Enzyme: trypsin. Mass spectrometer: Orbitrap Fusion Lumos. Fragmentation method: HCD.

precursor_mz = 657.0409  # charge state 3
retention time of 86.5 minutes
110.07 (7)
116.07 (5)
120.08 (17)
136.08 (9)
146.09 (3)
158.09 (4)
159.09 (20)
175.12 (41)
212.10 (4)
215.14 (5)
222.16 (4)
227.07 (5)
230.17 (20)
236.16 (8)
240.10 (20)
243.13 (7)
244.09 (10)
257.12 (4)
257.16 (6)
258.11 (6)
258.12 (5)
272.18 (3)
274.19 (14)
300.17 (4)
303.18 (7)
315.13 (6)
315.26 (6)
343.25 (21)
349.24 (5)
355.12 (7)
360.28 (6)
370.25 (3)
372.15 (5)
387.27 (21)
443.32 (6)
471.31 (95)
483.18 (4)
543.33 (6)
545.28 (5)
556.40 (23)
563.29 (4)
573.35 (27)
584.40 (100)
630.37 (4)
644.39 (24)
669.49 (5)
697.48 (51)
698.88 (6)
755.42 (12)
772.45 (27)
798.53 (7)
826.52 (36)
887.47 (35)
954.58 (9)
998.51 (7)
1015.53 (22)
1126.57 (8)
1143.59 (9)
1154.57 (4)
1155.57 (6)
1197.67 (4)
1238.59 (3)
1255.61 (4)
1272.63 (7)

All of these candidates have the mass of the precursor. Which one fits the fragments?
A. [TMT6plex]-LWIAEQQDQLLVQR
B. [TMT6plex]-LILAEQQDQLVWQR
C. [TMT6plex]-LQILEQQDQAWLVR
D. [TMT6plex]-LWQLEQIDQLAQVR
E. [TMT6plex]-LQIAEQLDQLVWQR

C, that is, [TMT6plex]-LQILEQQDQAWLVR. The counts of b and y ions that match are 3 for A, 3 for B, 17 for C, 3 for D and 5 for E.

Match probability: 99%
Peak assignments: y1-NH3 (158.09), Imm-W (159.09), y1 (175.12), int. LE-CO (215.14), intact tag (230.17), int. EQ-H2O (240.10), int. LE (243.13), int. QD (244.09), int. QQ (257.12), y2-NH3 (257.16), int. EQ (258.11), int. AW (258.12), int. WL-CO (272.18), y2 (274.19), int. WL (300.17), int. DQA (315.13), a1 (315.26), b1 (343.25), y3-NH3 (370.25), int. QQD (372.15), y3 (387.27), a2 (443.32), b2 (471.31), a3 (556.40), y9-H2O^2 (563.29), y4 (573.35), b3 (584.40), y5 (644.39), a4 (669.49), b4 (697.48), y6-NH3 (755.42), y6 (772.45), a5 (798.53), b5 (826.52), y7 (887.47), b6 (954.58), y8-NH3 (998.51), y8 (1015.53), y9-NH3 (1126.57), y9 (1143.59), b8 (1197.67), y10-NH3 (1255.61), y10 (1272.63)